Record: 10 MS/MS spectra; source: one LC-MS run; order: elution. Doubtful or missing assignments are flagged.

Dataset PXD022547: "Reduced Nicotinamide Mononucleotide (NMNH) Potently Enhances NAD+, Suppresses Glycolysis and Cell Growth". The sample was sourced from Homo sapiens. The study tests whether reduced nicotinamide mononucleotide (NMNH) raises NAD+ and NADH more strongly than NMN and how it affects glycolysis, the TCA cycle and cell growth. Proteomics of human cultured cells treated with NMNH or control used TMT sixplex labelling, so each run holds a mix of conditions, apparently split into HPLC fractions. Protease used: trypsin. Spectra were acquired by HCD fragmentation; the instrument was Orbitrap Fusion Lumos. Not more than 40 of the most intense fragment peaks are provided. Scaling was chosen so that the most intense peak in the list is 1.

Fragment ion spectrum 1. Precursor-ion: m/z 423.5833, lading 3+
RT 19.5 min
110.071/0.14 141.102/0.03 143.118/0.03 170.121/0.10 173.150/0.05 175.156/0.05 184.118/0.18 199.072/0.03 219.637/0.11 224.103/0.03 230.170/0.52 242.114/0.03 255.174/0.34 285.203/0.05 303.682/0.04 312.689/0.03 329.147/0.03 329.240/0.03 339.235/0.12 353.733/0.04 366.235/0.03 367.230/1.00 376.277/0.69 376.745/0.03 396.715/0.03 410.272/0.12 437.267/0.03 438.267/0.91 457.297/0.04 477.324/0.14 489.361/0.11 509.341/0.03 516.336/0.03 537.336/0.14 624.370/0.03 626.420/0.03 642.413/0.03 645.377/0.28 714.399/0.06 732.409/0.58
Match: [TMT6plex]-HAVSE[Dehydrated]GTK[TMT6plex]
Certainty: 0.75
Close rivals: [TMT6plex]-HAVS[Dehydrated]EGTK[TMT6plex] (prob. 0.10)
The doubt is over which residue is modified.
Fragment annotation for the first candidate:
110.071,Imm-H
184.118,b1++
199.072,SE[Dehydrated] internal
219.637,b2++
230.170,whole tag
303.682,b4-H2O++
312.689,b4++
339.235,a1
367.230,b1
376.277,y1
396.715,b6++
410.272,a2
438.267,b2
477.324,y2
509.341,a3
516.336,y3-H2O
537.336,b3
624.370,b4
645.377,y4
714.399,y5-H2O
732.409,y5

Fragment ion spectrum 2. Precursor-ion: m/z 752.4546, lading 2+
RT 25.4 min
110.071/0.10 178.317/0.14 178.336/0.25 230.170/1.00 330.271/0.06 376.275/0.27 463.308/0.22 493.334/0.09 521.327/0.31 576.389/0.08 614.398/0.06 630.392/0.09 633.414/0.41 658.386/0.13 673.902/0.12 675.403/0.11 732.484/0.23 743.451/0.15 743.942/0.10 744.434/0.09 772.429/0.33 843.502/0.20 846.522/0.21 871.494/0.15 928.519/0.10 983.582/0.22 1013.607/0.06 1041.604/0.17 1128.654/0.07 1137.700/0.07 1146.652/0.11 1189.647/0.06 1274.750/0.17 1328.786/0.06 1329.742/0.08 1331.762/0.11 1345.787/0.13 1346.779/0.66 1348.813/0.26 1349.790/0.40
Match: K[TMT6plex]YHNVGLSK[TMT6plex]
Certainty: 0.90
Close rivals: [TMT6plex]-KYHNVGLSK[TMT6plex] (prob. 0.10)
The doubt is over which residue is modified.
Monoisotopic mass: 1502.8975 Da; Precursor mass error: -1.9 ppm; Order not shown by the fragments: none
Fragment annotation for the first candidate:
110.071,Imm-H
230.170,whole tag
330.271,a1
376.275,y1
463.308,y2
493.334,a2
521.327,b2
576.389,y3
630.392,a3
633.414,y4
658.386,b3
732.484,y5
743.451,parent-H2O++
743.942,parent-NH3++
744.434,a4
772.429,b4
843.502,a5
846.522,y6
871.494,b5
928.519,b6
983.582,y7
1013.607,a7
1041.604,b7
1146.652,y8

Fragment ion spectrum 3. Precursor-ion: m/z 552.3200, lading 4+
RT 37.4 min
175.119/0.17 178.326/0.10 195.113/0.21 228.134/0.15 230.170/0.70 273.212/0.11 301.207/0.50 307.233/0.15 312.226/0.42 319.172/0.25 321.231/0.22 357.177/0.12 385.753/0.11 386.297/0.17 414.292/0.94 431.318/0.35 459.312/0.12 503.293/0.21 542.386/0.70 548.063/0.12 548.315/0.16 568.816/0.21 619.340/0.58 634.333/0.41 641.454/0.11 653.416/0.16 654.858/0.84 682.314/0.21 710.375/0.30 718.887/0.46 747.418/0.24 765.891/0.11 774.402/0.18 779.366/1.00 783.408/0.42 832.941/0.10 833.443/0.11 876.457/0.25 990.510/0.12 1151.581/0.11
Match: AIK[TMT6plex]VEQATK[TMT6plex]PSFESGR
Certainty: 0.99
Monoisotopic mass: 2205.2523 Da; Precursor mass error: -0.6 ppm; Order not shown by the fragments: A1-K3, S11-E13, S14-G15
Fragment annotation:
175.119,y1
230.170,whole tag
312.226,b4-H2O++
319.172,y3
321.231,b4++
357.177,VEQ internal
385.753,b5++
431.318,TK[TMT6plex]-CO internal
459.312,TK[TMT6plex] internal
542.386,b3
548.063,parent-NH3++++
548.315,parent-NH3++++ iso1
568.816,y8++
619.340,y9++
641.454,b4
654.858,y10++
682.314,y6
710.375,y11-NH3++
718.887,y11++
774.402,y12-H2O++
779.366,y7
783.408,y12++
832.941,y13++
833.443,y13++ iso1

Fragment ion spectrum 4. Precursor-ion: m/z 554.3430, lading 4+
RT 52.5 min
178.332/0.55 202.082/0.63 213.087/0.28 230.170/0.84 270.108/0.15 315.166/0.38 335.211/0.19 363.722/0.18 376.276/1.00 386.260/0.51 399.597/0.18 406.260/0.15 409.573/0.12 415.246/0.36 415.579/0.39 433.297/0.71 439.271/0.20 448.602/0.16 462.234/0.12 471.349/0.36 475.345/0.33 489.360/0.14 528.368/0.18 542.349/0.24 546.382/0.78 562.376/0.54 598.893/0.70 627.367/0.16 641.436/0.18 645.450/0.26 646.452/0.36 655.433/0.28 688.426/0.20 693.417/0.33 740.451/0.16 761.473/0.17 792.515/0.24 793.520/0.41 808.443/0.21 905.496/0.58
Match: LK[TMT6plex]GPDVK[TMT6plex]LPDMSVK[TMT6plex]
Certainty: 0.99
Monoisotopic mass: 2213.3426 Da; Precursor mass error: +0.1 ppm; Order not shown by the fragments: L1-K2, P4-D5
Fragment annotation:
230.170,whole tag
270.108,GPD internal
376.276,y1
399.597,b7+++
471.349,b2
475.345,y2
528.368,b3
562.376,y3
598.893,b7++
627.367,K[TMT6plex]GPD internal
655.433,b8++
688.426,y8++
693.417,y4
740.451,b5
761.473,b10++
808.443,y5
905.496,y6

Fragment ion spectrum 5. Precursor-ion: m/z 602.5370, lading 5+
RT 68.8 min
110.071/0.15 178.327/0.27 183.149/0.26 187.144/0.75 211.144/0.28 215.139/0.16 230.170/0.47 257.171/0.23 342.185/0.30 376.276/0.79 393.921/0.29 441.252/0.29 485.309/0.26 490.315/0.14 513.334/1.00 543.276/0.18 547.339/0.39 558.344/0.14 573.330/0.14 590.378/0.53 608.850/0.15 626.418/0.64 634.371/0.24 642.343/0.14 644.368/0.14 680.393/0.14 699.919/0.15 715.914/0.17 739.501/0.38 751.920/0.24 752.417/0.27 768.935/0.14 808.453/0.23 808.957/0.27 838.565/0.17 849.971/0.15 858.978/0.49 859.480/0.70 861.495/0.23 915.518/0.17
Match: VSGGLEVLAEK[TMT6plex]C[Carbamidomethyl]PNLTHLNLSGNK[TMT6plex]
Certainty: 0.90
Monoisotopic mass: 3007.6530 Da; Precursor mass error: -1.5 ppm; Order not shown by the fragments: V1-E6, L8-C12, P13-L18, N19-L20
Fragment annotation:
110.071,Imm-H
230.170,whole tag
376.276,y1
490.315,y2
543.276,b6
547.339,y3
558.344,AEK[TMT6plex] internal
634.371,y4
642.343,b7
768.935,y12++
808.453,b9-H2O
861.495,y6

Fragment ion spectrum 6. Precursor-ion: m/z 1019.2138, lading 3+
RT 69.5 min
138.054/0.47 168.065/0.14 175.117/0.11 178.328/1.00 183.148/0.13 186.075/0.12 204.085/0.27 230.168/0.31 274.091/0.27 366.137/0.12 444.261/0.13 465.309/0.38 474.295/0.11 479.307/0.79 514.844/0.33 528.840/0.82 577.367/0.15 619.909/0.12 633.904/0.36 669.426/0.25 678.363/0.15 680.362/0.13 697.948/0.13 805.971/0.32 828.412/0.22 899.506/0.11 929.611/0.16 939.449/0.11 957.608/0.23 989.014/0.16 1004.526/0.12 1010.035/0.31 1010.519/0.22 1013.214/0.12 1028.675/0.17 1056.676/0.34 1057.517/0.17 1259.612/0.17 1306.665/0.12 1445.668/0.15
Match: [TMT6plex]-VDK[TMT6plex]GVVPLAGTDGETTTQGLD[Dehydrated]GLSER
Certainty: 0.25
Close rivals: [TMT6plex]-VDK[TMT6plex]GVVPLAGTDGETTTQGLDGLS[Dehydrated]ER (prob. 0.10)
The doubt is over which residue is modified.
Fragment annotation for the first candidate:
175.117,y1
230.168,whole tag
444.261,b2
479.307,b5++
528.840,b6++
577.367,b7++
633.904,b8++
669.426,b9++
805.971,b12++
828.412,y8
929.611,a5
939.449,y9-NH3
957.608,b5
1028.675,a6
1056.676,b6
1057.517,y10
1259.612,y12
1306.665,y24++
1445.668,y14

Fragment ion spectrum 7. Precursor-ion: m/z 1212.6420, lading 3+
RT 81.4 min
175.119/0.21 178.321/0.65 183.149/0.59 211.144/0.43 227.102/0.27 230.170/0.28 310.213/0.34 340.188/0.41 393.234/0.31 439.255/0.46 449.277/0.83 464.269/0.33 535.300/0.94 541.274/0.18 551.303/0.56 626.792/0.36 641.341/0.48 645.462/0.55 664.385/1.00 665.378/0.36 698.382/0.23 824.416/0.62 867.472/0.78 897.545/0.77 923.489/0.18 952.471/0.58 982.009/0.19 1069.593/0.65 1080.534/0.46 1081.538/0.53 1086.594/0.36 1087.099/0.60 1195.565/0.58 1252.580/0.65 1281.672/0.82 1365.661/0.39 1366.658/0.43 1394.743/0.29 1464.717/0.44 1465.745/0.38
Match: [TMT6plex]-YASIC[Carbamidomethyl]QQN[Deamidated]GIVPIVEPEILPDGDHDLK[TMT6plex]R
Certainty: 0.99
Monoisotopic mass: 3634.9071 Da; Precursor mass error: -0.8 ppm; Order not shown by the fragments: P12-E15, P16-I18, P20-D21, G22-D23, H24-D25, L26-K27
Fragment annotation:
175.119,y1
183.149,PI-CO internal
211.144,PI internal
227.102,EP internal
230.170,whole tag
310.213,IVP internal
340.188,PEI internal
393.234,b1
439.255,PIVE internal
449.277,y5++
464.269,b2
535.300,y7++
551.303,b3
641.341,y9++
645.462,y3
664.385,b4
824.416,b5
867.472,y13++
897.545,y5
923.489,y14-NH3++
952.471,b6
1069.593,y7
1080.534,b7
1081.538,b7 iso1
1086.594,y17++
1087.099,y17++ iso1
1195.565,b8
1252.580,b9
1281.672,y9
1365.661,b10
1366.658,b10 iso1
1394.743,y10

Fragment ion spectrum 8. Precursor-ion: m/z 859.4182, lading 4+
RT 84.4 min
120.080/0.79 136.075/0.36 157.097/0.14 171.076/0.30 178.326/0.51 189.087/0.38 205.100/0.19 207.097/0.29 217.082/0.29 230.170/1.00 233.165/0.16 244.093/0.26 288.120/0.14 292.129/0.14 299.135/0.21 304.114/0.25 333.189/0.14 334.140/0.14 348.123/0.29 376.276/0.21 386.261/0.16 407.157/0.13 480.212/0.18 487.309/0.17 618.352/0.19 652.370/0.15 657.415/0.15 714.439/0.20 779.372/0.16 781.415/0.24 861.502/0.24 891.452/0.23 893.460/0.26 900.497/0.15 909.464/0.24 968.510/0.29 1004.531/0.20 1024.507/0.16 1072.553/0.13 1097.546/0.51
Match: STQYMK[TMT6plex]EYQDAFLFNELK[TMT6plex]GETMDTS
Certainty: 0.60
Fragment annotation:
120.080,Imm-F
136.075,Imm-Y
171.076,b2-H2O
189.087,b2
207.097,y2
230.170,whole tag
288.120,GET internal
299.135,b3-H2O
304.114,y3-H2O
334.140,DAF internal
348.123,TMD internal
407.157,YQD internal
480.212,b4
652.370,YMK[TMT6plex] internal
657.415,ELK[TMT6plex]G internal
781.415,YMK[TMT6plex]E internal
968.510,b6
1097.546,b7

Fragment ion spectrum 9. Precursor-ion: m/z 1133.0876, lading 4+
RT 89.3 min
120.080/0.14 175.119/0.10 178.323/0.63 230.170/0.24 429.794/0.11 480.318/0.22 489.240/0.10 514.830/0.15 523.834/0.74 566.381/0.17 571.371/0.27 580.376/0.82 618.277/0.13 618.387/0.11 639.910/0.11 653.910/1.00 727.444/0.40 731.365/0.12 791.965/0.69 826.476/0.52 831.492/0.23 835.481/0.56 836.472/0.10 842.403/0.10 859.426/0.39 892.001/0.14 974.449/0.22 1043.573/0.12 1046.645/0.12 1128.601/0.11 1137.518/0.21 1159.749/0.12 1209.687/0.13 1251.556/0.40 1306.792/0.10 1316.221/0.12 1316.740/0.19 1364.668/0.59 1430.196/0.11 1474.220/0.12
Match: [TMT6plex]-K[TMT6plex]ISATSIFFESMPYK[TMT6plex]VNPDTGYINYDQLEENAR isolated at M+1
Certainty: 0.99
Monoisotopic mass: 4527.3241 Da; Order not shown by the fragments: K1-A4, M12-K15, V16-I23, E30-A32
Fragment annotation:
120.080,Imm-F
175.119,y1
230.170,whole tag
429.794,b4++
480.318,b5++
489.240,y4
514.830,b6-H2O++
523.834,b6++
571.371,b7-H2O++
580.376,b7++
618.277,y5
653.910,b8++
727.444,b9++
731.365,y6
791.965,b10++
826.476,b11-H2O++
831.492,PYK[TMT6plex]VN internal
835.481,b11++
842.403,y7-NH3
859.426,y7
892.001,b12-H2O++
974.449,y8
1137.518,y9
1159.749,b7
1209.687,b15++
1251.556,y10
1430.196,y22++

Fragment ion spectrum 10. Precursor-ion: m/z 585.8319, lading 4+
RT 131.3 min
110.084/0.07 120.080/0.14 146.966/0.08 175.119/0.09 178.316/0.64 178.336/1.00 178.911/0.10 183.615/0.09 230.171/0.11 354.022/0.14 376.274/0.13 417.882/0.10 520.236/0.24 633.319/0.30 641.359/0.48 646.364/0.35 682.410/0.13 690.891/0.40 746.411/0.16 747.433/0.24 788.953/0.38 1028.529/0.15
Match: NVK[TMT6plex]GPVREGDVLTLLESER
Certainty: 0.90
Monoisotopic mass: 2339.3012 Da; Precursor mass error: -1.1 ppm; Order not shown by the fragments: N1-D10, T13-L14, E16-E18
Fragment annotation:
175.119,y1
230.171,whole tag
520.236,y4
633.319,y5
641.359,b10++
690.891,b11++
747.433,b12++
788.953,b13-H2O++